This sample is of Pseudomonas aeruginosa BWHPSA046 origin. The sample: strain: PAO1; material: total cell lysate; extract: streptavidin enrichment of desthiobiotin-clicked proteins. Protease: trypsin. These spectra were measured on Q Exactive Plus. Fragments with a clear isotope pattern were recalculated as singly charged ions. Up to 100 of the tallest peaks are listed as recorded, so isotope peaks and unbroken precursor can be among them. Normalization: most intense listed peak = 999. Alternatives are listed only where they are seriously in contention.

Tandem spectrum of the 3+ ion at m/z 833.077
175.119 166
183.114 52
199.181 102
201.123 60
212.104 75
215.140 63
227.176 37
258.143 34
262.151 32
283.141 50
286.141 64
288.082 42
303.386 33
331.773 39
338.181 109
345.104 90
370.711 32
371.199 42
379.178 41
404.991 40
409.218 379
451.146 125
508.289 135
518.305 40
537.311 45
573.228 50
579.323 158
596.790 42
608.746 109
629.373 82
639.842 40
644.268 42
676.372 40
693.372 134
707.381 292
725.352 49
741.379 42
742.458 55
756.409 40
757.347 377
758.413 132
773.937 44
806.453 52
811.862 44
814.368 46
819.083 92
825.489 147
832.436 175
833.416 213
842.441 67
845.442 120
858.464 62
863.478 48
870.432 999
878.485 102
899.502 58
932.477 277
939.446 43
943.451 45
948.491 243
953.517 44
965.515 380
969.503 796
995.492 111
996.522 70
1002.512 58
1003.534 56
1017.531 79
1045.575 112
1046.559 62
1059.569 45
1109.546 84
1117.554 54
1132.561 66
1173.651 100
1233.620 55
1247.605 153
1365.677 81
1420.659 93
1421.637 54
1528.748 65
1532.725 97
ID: DRGEDALIVYDDLSK(succ)QAVAYR
Estimated probability: 90%
Also possible: none
PTMs: succinylation on K15 | Formula: C108H169N29O39 | Monoisotopic mass: 2496.2132 Da | Cleavages seen: 13 of 20 | Organism: Pseudomonas aeruginosa | Order not fixed by the main ion series: D1-D5, D12-K15
Interpreted peaks:
mz,ion
175.119,y_1
183.114,int(LS-H2O)
199.181,int(LI-CO)
201.123,int(LS)
227.176,int(LI)
338.181,y_2
379.178,b_7^2
409.218,y_3
508.289,y_4
573.228,b_5
579.323,y_5
644.268,b_6
707.381,y_6
757.347,b_7
842.441,a_8
870.432,b_8
969.503,b_9
995.492,b_17^2
1132.561,b_10
1233.620,y_10-NH3
1247.605,b_11
1365.677,y_11
1528.748,y_12